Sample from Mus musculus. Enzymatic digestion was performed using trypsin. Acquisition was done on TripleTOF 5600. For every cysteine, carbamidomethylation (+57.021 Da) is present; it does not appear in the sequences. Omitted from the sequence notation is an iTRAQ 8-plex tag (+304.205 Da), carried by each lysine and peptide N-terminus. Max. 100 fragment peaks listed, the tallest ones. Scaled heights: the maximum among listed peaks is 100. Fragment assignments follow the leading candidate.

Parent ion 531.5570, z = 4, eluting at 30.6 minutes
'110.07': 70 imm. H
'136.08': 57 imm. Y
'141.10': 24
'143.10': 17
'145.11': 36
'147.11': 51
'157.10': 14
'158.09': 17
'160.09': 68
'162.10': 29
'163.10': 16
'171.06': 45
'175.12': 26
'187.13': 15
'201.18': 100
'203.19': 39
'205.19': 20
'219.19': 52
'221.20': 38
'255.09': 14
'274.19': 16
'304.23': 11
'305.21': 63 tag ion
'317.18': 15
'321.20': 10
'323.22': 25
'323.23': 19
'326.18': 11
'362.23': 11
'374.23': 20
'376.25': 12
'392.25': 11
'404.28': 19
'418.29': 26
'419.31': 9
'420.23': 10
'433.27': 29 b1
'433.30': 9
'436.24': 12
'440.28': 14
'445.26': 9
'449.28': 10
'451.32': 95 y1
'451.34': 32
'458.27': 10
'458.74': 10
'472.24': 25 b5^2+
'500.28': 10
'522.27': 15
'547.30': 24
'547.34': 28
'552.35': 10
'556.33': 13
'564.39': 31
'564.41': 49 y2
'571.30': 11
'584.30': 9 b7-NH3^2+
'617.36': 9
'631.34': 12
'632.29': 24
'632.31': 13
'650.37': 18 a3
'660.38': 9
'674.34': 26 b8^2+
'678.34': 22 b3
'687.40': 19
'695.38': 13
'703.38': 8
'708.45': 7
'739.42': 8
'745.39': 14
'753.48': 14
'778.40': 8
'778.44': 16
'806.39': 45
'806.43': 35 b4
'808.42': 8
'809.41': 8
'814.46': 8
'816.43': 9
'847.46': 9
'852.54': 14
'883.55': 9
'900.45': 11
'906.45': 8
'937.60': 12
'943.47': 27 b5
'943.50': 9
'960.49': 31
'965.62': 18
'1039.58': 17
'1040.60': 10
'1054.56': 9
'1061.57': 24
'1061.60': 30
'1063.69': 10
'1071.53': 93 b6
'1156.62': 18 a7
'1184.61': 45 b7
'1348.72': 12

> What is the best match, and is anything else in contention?
QNMQHQLYVILK - 99%

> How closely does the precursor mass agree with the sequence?
Calculation gives m/z 531.5618, hence an error of -9.1 ppm.

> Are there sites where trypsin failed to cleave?
None present.

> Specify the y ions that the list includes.
y1 and y2.

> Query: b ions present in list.
b1, b3, b4, b5, b6, b7 and b8.